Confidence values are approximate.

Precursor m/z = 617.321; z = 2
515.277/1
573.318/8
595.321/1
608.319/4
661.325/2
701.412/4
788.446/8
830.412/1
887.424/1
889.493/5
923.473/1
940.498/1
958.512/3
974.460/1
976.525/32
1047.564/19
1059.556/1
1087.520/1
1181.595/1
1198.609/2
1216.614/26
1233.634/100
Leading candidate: WASTSKPESLK
ID confidence: firm
PTMs: none | Molecular formula: C55H88N14O18 | Matched intensity: 84% | Protein: Glutathione peroxidase (PDIGIT_LOCUS5398, A0A9W4XPA6) | Species: Periconia digitata
Ion assignments:
515.277/1 (y(10)-H2O 2+)
573.318/8 (y(5))
595.321/1 (?)
608.319/4 (precursor-H2O 2+)
661.325/2 (b(6))
701.412/4 (y(6))
788.446/8 (y(7))
830.412/1 (?)
887.424/1 (b(8))
889.493/5 (y(8))
923.473/1 (?)
940.498/1 (?)
958.512/3 (y(9)-H2O)
974.460/1 (b(9))
976.525/32 (y(9))
1047.564/19 (y(10))
1059.556/1 (?)
1087.520/1 (b(10))
1181.595/1 (?)
1198.609/2 (?)
1216.614/26 (?)
1233.634/100 (precursor)

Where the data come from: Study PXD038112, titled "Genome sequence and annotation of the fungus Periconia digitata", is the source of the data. In terms of species, the sample is from Periconia digitata. Recorded for this sample: strain: Y3 (CNCM I-4278); material: mycelium. Digestion protease: trypsin. Note that the instrument was timsTOF Pro.